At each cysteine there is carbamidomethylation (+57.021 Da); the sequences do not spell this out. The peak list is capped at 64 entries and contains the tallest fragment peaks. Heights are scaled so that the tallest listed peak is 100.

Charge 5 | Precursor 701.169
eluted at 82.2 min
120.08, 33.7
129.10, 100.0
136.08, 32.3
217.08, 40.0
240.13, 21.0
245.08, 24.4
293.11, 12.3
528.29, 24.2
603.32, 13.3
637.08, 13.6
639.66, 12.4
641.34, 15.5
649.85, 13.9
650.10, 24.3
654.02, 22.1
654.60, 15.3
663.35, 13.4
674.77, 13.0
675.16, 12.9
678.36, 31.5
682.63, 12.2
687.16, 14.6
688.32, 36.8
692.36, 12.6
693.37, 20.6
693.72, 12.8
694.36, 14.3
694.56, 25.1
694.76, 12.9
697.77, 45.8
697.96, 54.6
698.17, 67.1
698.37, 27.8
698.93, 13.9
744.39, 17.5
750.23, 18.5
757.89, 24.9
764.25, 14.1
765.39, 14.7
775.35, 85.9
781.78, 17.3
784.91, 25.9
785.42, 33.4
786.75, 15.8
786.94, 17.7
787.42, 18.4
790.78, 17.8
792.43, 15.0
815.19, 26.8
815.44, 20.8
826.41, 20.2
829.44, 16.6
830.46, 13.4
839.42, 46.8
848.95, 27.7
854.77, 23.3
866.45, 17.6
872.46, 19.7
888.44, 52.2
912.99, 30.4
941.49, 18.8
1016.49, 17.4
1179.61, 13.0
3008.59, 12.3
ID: DEDALRKIKQLEEQKYELQKQLSCARPNA
Certainty: fairly confident, 90%
Modifications: only the fixed ones; Elemental formula: C149H249N45O50S; Theoretical neutral mass: 3500.8046 Da; Share of listed intensity explained: 40%; Bonds covered: 12 of 28; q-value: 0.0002; Protein's organism: Trichoplusia ni; Neutral mass: 3500.809 Da
Ions assigned: 775.35 y7, 888.44 y8, 839.42 y14²⁺, 697.77 parent-NH3⁵⁺, 217.08 a2, 688.32 y6, 785.42 b13²⁺ iso1, 136.08 imm. Y, 912.99 b15²⁺, 848.95 b14²⁺, 784.91 b13²⁺, 757.89 y13²⁺, 245.08 b2, 528.29 y5, 693.37 y12²⁺, 1016.49 y9, 829.44 b20³⁺, 786.75 b19³⁺, 663.35 b16³⁺, 1179.61 b19²⁺

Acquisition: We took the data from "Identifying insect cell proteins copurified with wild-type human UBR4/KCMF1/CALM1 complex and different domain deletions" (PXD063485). Source species: Trichoplusia ni. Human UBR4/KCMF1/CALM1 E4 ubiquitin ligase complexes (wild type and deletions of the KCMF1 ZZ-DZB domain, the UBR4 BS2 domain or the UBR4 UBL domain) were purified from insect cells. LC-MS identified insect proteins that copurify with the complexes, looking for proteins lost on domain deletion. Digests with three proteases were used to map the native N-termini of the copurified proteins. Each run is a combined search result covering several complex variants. Experimental condition: strain: High Five cells; material: purified recombinant human UBR4/KCMF1/CALM1 complex with copurified insect proteins; extract: HisTrap affinity and size-exclusion purification. Proteolytic enzyme: Asp-N. These are HCD spectra acquired on Orbitrap Exploris 480.